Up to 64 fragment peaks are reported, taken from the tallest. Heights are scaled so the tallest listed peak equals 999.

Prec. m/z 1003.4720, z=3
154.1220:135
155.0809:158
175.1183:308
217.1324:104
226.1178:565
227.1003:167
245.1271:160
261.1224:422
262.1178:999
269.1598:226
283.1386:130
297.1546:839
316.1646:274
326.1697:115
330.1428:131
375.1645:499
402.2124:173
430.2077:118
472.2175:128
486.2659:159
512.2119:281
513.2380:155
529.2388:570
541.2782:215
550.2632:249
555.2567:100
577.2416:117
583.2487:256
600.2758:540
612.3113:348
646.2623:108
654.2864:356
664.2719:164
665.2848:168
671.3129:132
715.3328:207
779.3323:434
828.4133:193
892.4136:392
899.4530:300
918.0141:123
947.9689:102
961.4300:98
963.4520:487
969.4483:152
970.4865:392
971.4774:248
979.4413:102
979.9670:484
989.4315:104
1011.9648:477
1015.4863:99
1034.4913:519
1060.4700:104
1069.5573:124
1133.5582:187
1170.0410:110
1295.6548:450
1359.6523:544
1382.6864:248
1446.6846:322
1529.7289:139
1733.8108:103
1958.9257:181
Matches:
1) (+42.01)-AFNPGAAPFAPGAGFM(+15.99)SPEVAAINDLM(+15.99)DR [very high]
Molecular formula: C133H198N34O42S2
Calculated mass: 3007.3844 Da
Precursor error: +3.2 ppm
Matched intensity: 85%
Cleavages seen: 17 of 28
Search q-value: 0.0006
Order not shown by the fragments: A1-F2, P8-A10, P11-M16, P18-E19, L26-D28
Peaks accounted for:
154.1220:135 "unknown"
155.0809:158 "internal PG"
175.1183:308 "y1"
217.1324:104 "internal PF-CO"
226.1178:565 "internal PGA"
227.1003:167 "internal PE"
245.1271:160 "internal PF"
261.1224:422 "b2"
262.1178:999 "internal FN"
269.1598:226 "unknown"
283.1386:130 "internal PGAG"
297.1546:839 "internal PGAA"
316.1646:274 "internal APF"
326.1697:115 "internal PEV"
330.1428:131 "unknown"
375.1645:499 "b3"
402.2124:173 "unknown"
430.2077:118 "internal PGAGF"
472.2175:128 "b4"
486.2659:159 "y4-CH4SO"
512.2119:281 "b5-NH3"
513.2380:155 "unknown"
529.2388:570 "b5"
541.2782:215 "internal PGAAPF"
550.2632:249 "y4"
555.2567:100 "unknown"
577.2416:117 "internal PGAGFM(+15.99)"
583.2487:256 "b6-NH3"
600.2758:540 "b6"
612.3113:348 "unknown"
646.2623:108 "unknown"
654.2864:356 "b7-NH3"
664.2719:164 "unknown"
665.2848:168 "y5"
671.3129:132 "b7"
715.3328:207 "y13-NH3²⁺"
779.3323:434 "y6"
828.4133:193 "y7-CH4SO"
892.4136:392 "y7"
899.4530:300 "y8-CH4SO"
918.0141:123 "unknown"
947.9689:102 "unknown"
961.4300:98 "unknown"
963.4520:487 "y8"
969.4483:152 "b10-NH3"
970.4865:392 "y9-CH4SO"
971.4774:248 "unknown"
979.4413:102 "unknown"
979.9670:484 "y19-CH4SO²⁺"
989.4315:104 "unknown"
1011.9648:477 "y19²⁺"
1015.4863:99 "unknown"
1034.4913:519 "y9"
1060.4700:104 "unknown"
1069.5573:124 "y10-CH4SO"
1133.5582:187 "y10"
1170.0410:110 "unknown"
1295.6548:450 "y12-CH4SO"
1359.6523:544 "y12"
1382.6864:248 "y13-CH4SO"
1446.6846:322 "y13"
1529.7289:139 "y14-CH4SO"
1733.8108:103 "y16-CH4SO"
1958.9257:181 "y19-CH4SO"

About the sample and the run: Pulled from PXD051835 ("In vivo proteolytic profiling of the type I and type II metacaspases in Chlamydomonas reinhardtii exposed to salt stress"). Species: Chlamydomonas reinhardtii. Recorded for this sample: material: cells; extract: N-terminal peptides enriched by strong cation exchange; mix: wild type (light label) and metacaspase mutant (heavy label). Proteins were proteolysed with trypsin. Instrument and fragmentation method: Q Exactive HF, HCD.